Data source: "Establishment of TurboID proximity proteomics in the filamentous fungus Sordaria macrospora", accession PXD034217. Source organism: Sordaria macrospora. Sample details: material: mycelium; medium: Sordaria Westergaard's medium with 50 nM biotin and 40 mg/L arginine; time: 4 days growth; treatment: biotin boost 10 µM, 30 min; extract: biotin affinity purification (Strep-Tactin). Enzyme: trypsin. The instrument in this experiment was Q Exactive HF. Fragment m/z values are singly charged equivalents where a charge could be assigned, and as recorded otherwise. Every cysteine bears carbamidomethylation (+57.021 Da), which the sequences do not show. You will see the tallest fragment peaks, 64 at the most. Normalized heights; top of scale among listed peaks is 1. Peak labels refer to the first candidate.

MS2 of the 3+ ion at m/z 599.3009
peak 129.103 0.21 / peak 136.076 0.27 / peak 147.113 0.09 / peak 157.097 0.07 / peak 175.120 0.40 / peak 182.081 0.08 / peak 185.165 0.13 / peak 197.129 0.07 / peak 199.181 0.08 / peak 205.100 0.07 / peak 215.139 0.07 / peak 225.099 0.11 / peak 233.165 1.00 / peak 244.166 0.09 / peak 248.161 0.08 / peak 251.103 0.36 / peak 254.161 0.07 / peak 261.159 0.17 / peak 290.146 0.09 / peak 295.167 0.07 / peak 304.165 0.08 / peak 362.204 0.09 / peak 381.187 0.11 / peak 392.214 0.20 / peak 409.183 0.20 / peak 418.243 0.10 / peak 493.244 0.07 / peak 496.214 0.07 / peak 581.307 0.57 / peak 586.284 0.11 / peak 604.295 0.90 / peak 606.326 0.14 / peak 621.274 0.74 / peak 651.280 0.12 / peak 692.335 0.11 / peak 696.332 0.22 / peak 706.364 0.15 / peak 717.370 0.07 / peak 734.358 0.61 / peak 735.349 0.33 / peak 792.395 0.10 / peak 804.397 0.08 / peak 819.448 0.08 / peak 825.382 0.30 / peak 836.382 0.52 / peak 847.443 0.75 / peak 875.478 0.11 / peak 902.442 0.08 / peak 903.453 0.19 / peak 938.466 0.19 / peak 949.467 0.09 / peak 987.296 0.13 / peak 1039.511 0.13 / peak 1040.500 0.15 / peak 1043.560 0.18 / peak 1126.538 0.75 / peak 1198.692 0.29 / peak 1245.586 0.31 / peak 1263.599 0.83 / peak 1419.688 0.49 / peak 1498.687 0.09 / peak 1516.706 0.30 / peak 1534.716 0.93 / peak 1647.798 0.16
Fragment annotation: y6 = 604.295 | b7 = 847.443 | b5 = 621.274 | b6 = 734.358 | y8 = 836.382 | y1-H2O = 129.103 | y4 = 392.214 | b9-H2O = 1043.560 | a6 = 706.364 | y6-H2O = 586.284 | y9 = 949.467 | y1 = 147.113 | y2 = 248.161 | a7 = 819.448 | b2 = 254.161
Call: RPHDDILITMPDGSTK - very high, 99%
Formula: C76H126N22O26S; Mass error: -7.0 ppm; Share of listed intensity explained: 30%; From protein: threonine--tRNA ligase (SMACR_03505, A0A8S8ZFC1); Organism: Sordaria macrospora